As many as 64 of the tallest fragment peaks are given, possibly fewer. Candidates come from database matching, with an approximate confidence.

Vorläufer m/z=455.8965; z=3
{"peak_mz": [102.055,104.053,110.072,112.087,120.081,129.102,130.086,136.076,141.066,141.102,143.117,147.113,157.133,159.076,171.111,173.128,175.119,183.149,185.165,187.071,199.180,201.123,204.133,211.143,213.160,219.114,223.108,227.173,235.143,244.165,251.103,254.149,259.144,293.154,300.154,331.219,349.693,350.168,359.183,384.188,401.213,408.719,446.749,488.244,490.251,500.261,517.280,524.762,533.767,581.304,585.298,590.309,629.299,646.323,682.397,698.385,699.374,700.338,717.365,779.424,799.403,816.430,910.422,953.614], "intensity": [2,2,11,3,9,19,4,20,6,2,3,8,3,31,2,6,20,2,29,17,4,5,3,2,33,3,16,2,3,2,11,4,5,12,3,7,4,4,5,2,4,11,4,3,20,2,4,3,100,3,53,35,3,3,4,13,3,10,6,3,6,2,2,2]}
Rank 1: DAISYVAEGERR (0.99)
Formula: C57H92N18O21; Share of listed intensity explained: 59%; Backbone bonds with an ion: 9 of 11; Observed mass: 1364.668 Da; Order taken from the database: D1-A2, G9-E10
Ions assigned:
m/z 175.119: y1
m/z 331.219: y2
m/z 517.280: y4
m/z 259.144: y4(2+)
m/z 646.323: y5
m/z 717.365: y6
m/z 359.183: y6(2+)
m/z 816.430: y7
m/z 408.719: y7(2+)
m/z 490.251: y8(2+)
m/z 533.767: y9(2+)
m/z 590.309: y10(2+)
m/z 187.071: b2
m/z 300.154: b3
m/z 500.261: y4-NH3
m/z 629.299: y5-NH3
m/z 700.338: y6-NH3
m/z 799.403: y7-NH3
m/z 524.762: y9-H2O(2+)
m/z 581.304: y10-H2O(2+)
m/z 159.076: a2
m/z 143.117: int. VA-CO
m/z 171.111: int. VA
m/z 173.128: int. IS-CO
m/z 201.123: int. IS
m/z 223.108: int. SY-CO
m/z 251.103: int. SY
m/z 350.168: int. SYV
m/z 102.055: imm. E
m/z 112.087: imm. R-NH3
m/z 136.076: imm. Y

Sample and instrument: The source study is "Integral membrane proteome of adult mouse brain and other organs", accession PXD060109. Source organism: Mus musculus. Conditions of this sample: genotype: wild type; material: kidney; extract: integral membrane fraction (carbonate-extracted); time: adult. The digest was prepared with trypsin.